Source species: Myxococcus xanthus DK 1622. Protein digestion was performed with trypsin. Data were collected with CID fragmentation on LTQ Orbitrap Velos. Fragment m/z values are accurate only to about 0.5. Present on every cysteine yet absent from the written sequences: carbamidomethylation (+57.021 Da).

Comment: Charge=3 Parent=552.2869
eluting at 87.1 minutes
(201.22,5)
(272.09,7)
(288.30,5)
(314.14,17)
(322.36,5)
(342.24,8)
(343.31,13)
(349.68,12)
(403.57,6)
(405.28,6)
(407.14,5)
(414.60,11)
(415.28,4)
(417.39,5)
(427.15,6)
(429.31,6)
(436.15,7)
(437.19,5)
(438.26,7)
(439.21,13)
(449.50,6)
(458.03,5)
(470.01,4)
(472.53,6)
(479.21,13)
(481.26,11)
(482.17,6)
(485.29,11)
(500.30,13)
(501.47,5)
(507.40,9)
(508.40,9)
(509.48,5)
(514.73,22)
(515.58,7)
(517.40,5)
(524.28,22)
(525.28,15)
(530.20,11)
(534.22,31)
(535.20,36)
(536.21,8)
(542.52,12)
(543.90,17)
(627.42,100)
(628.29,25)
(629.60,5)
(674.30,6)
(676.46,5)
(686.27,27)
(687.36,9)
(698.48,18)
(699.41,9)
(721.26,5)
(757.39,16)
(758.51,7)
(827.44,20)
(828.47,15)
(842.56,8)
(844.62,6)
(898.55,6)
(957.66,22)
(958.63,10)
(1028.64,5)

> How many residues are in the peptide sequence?
It contains 15 residues.

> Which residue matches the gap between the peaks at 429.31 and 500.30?
The spacing comes out at 70.99. That corresponds to alanine (A), residue mass 71.04.

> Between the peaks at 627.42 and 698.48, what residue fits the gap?
The observed gap, 71.06, agrees with the residue mass of alanine (A), 71.04.

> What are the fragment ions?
[(288.30, "y2"), (417.39, "y3"), (627.42, "y5"), (698.48, "y6"), (349.68, "y6^2"), (827.44, "y7"), (898.55, "y8"), (485.29, "y9^2"), (429.31, "b4"), (500.30, "b5"), (686.27, "b6"), (757.39, "b7"), (479.21, "b9^2"), (1028.64, "b10"), (514.73, "b10^2"), (414.60, "y7^2 or b8^2"), (501.47, "b5 iso1"), (628.29, "y5 iso1"), (687.36, "b6 iso1"), (699.41, "y6 iso1"), (758.51, "b7 iso1")]

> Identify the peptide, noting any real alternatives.
VDDVAWAAEAPLELR (very strong, 98%)